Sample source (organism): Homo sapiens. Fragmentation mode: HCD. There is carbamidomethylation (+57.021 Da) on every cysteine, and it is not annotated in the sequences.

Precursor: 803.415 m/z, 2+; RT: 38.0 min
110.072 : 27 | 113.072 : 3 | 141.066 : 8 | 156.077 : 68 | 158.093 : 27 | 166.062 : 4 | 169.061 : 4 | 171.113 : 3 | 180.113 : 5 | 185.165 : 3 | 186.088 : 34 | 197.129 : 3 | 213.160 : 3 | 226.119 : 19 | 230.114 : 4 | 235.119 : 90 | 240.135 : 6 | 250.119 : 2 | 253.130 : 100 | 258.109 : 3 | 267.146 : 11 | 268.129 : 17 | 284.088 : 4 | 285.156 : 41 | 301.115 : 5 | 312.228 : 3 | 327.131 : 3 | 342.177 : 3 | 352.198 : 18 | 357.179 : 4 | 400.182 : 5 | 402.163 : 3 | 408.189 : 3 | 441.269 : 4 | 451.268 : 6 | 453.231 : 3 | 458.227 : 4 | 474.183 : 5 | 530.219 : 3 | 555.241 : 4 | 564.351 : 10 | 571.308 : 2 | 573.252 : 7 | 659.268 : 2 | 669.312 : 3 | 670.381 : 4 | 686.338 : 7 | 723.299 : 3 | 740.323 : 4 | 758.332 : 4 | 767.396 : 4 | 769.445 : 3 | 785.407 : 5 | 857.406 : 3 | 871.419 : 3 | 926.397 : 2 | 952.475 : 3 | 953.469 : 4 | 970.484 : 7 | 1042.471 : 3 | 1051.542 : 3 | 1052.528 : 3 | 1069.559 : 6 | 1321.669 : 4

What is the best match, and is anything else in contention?
NAVGQDTQEVIVVPH
Confidence in the match: 99%

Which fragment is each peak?
- y(1)+, 156.077
- y(2)+, 253.130
- y(3)+, 352.198
- y(4)+, 451.268
- y(5)+, 564.351
- y(12)+, 1321.669
- b(2)+, 186.088
- b(3)+, 285.156
- b(4)+, 342.177
- y(2)-H2O+, 235.119
- b(2)-NH3+, 169.061
- b(3)-H2O+, 267.146
- b(3)-NH3+, 268.129
- a(2)+, 158.093
- AV internal, 171.113
- VI-CO internal, 185.165
- VP internal, 197.129
- VI internal, 213.160
- TQ internal, 230.114
- QE internal, 258.109
- GQD internal, 301.115
- VIV internal, 312.228
- QEV internal, 357.179
- VGQD internal, 400.182
- GQDT internal, 402.163
- EVIV internal, 441.269
- TQEV internal, 458.227
- DTQE internal, 474.183
- imm H, 110.072

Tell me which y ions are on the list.
y1, y2, y3, y4, y5 and y12.

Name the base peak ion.
The ion observed at m/z 253.130 is y(2)+. It represents the last 2 residues (PH), charge 1+.

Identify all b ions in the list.
b2, b3 and b4.